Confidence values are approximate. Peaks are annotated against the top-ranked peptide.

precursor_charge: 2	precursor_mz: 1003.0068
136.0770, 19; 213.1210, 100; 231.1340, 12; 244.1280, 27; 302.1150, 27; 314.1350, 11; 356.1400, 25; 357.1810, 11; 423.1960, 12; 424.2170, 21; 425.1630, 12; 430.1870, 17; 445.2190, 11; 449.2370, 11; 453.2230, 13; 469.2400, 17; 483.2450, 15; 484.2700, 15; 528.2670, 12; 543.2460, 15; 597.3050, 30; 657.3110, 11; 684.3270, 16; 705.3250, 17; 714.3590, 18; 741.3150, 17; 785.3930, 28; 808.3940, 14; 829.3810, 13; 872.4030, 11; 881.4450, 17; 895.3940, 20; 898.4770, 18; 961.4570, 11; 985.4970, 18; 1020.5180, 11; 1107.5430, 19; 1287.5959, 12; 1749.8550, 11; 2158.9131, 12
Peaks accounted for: 213.1210 y2+; 785.3930 b6+; 302.1150 b2+; 424.2170 y4+; 1107.5430 y10+; 985.4970 b8+; 898.4770 b7+; 881.4450 b7-NH3+; 528.2670 b4+; 1020.5180 y9+; 314.1350 int SPE
Putative peptide: WDILQEISPEEIQPNPP
Conf.: fairly confident
Intensity explained: 39%
Cleavages seen: 7 of 16
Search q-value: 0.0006
Protein: Beta-galactoside alpha-2,6-sialyltransferase 1 (ST6GAL1, P15907)
Residues: 305-321
Species: Homo sapiens
Residues whose order the peaks leave open: W1-D2, Q5-E6, P9-Q13, P14-N15

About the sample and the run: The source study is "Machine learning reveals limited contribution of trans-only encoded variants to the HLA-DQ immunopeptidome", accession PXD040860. Organism of origin: Homo sapiens. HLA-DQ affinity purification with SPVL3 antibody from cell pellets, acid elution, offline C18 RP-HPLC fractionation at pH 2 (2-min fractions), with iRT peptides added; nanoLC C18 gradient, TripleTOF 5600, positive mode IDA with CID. Recorded for this sample: run type: fraction series; strain: IHW09023; material: HLA-homozygous B lymphoblastoid cells; medium: RPMI with 15% fetal bovine serum and sodium pyruvate; extract: HLA-DQ-bound peptides (SPVL3 antibody affinity eluate); fraction: RP-HPLC fraction 26. The peptides went into the measurement without being digested by a protease. Source instrument: TripleTOF 5600.